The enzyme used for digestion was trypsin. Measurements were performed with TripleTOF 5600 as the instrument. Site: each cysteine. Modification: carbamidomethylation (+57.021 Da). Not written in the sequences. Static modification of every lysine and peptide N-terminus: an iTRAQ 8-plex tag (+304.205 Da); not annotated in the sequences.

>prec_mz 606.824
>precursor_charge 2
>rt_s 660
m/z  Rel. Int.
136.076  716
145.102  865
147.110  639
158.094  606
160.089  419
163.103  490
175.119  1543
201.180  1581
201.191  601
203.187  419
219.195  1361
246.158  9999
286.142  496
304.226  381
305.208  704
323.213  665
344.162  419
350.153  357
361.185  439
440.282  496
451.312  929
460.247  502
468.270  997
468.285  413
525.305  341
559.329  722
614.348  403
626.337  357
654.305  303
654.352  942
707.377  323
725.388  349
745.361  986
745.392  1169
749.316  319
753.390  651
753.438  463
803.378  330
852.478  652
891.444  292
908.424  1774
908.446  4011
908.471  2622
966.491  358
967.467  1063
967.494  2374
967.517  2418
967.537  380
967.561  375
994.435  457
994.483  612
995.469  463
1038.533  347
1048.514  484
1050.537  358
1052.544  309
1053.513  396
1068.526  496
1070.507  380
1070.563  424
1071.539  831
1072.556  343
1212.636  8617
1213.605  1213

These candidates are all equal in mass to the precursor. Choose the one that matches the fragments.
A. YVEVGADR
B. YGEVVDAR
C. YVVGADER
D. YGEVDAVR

Option B. Tally of matched b and y ions: 6 for A, 12 for B, 4 for C and 8 for D.

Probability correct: 99%
Peak assignments: 175.12 is y1 +R, 246.16 is y2 +A, 361.19 is y3 +D, 460.25 is y4 +V, 559.33 is y5 +V, 745.39 is y7 +GE, 468.27 is b1 +Y, 525.31 is b2 +G, 654.35 is b3 +E, 852.48 is b5 +VV, 967.49 is b6 +D, 1038.53 is b7 +A, 158.09 is y1-NH3, 344.16 is y3-NH3, 440.28 is a1, 626.34 is a3, 286.14 is internal GEV, 136.08 is Y immonium